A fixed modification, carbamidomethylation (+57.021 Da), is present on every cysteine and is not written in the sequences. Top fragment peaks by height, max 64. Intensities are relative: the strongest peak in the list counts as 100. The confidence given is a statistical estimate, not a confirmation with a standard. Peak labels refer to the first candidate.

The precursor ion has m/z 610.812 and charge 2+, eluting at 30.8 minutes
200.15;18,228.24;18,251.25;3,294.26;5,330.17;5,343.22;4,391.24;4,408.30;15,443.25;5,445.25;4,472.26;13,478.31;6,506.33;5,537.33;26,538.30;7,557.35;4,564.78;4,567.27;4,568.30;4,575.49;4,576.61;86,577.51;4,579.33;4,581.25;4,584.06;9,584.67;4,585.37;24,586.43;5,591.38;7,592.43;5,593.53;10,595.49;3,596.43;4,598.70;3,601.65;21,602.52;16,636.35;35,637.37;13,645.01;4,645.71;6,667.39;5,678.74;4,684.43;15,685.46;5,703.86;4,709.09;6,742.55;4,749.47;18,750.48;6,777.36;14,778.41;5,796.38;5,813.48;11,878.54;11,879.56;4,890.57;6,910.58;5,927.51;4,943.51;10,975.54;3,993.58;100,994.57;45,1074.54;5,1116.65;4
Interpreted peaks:
294.26  y2+
408.30  y3+
537.33  y4+
636.35  y5+
749.47  y6+
878.54  y7+
993.58  y8+
228.24  b2+
343.22  b3+
472.26  b4+
585.37  b5+
684.43  b6+
813.48  b7+
927.51  b8+
1074.54  b9+
391.24  y3-NH3+
975.54  y8-H2O+
567.27  b5-H2O+
568.30  b5-NH3+
667.39  b6-NH3+
796.38  b7-NH3+
910.58  b8-NH3+
200.15  a2+
557.35  a5+
601.65  p-H2O++
538.30  y4+ isotope
586.43  b5+ isotope
637.37  y5+ isotope
685.46  b6+ isotope
750.48  y6+ isotope
879.56  y7+ isotope
994.57  y8+ isotope
Interpretation: NIDEIVENFK
Confidence: very high
Modifications: none
Explained intensity: 64%
Cleavages seen: 8 of 9
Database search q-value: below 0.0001

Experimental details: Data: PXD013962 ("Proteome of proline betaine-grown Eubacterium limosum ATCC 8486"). Sample origin: Eubacterium limosum. The sample: strain: ATCC 8486; material: cells; medium: defined medium with 50 mM proline betaine; treatment: growth substrate proline betaine. For digestion, trypsin was used. Note that the instrument was Orbitrap Fusion. Expect fragment mass errors of up to 0.5 m/z.